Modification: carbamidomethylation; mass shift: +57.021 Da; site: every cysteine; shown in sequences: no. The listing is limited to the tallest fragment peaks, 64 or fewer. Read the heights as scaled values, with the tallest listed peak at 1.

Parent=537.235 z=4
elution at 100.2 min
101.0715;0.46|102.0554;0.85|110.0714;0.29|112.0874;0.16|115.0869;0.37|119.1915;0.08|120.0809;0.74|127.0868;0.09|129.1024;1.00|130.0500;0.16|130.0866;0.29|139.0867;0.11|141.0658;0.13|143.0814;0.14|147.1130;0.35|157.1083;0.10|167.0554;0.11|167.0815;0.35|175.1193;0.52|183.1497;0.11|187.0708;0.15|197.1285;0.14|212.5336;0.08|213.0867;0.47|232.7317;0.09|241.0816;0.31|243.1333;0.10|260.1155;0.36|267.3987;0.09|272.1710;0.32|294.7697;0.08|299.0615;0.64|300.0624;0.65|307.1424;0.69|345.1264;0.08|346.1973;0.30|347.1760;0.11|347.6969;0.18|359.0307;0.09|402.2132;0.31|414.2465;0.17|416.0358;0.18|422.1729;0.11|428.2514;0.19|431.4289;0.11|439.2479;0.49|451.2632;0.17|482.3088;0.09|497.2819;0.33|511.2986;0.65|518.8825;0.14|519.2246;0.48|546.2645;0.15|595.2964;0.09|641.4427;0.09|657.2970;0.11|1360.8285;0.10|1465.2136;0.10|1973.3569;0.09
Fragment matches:
- y_1+, 147.1130
- y_2+, 307.1424
- y_3+, 422.1729
- y_4+, 519.2246
- y_4++, 260.1155
- y_1-H2O+, 129.1024
- y_1-NH3+, 130.0866
- b_7-H2O++, 428.2514
- Imm-Q, 101.0715
- Imm-E, 102.0554
- Imm-R-NH3, 112.0874
- Imm-F, 120.0809
Candidates, best first:
- KRAFQLEEGEET(+79.97)EPDCK 0.90
Mods: phosphorylation on T12
Formula: C86H137N24O36PS
Calculated mass: 2144.9086 Da
Explained intensity: 37%
Bond coverage: 4 of 16
Source protein: Coilin (COIL, P38432)
Species: Homo sapiens
Neutral mass: 2144.911 Da

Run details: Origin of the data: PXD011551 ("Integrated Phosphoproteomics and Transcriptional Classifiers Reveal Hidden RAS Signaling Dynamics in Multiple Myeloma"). The sample was taken from Homo sapiens. Sample conditions: health: multiple myeloma; strain: AMO-1; extract: phosphopeptide enrichment (Fe3+-IMAC). Protease used: trypsin. Instrument and fragmentation method: Q Exactive Plus, HCD.